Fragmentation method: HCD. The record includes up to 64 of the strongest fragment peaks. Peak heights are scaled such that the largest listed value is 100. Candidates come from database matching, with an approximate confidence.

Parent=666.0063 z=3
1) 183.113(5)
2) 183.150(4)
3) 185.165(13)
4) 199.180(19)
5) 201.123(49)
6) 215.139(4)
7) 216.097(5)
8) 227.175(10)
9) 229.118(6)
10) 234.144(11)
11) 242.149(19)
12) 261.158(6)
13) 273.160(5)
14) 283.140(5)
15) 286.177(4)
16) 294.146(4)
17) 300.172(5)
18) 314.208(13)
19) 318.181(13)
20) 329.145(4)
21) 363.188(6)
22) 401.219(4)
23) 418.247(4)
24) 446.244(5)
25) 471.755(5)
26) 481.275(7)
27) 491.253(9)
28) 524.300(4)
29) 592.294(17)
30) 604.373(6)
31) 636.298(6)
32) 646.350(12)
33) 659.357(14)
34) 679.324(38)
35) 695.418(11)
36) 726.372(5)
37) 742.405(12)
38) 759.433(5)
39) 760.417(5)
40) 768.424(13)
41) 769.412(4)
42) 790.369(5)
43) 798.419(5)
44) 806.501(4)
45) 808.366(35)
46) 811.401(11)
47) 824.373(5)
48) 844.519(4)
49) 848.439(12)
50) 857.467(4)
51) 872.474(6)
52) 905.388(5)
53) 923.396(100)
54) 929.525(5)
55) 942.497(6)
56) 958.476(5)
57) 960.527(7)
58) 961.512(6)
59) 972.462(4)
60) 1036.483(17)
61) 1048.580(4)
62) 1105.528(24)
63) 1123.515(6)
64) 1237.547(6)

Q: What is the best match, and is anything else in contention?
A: SLLQGFINSLDESTQESK
Confidence: 0.99

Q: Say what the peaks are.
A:
923.396: y8
201.123: b2
679.324: y6
808.366: y7
242.149: internal LQ
199.180: internal LL-CO
1036.483: y9
592.294: y5
314.208: b3
318.181: internal GFI
646.350: b6
742.405: b7-NH3
234.144: y2
227.175: internal LL
491.253: y4
481.275: b5-H2O
960.527: b9
363.188: y3
1237.547: y11
229.118: internal LD
261.158: internal FI
1123.515: y10
942.497: b9-H2O
183.113: b2-H2O
905.388: y8-H2O
790.369: y7-H2O
759.433: b7

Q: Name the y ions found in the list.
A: y2, y3, y4, y5, y6, y7, y8, y9, y10 and y11.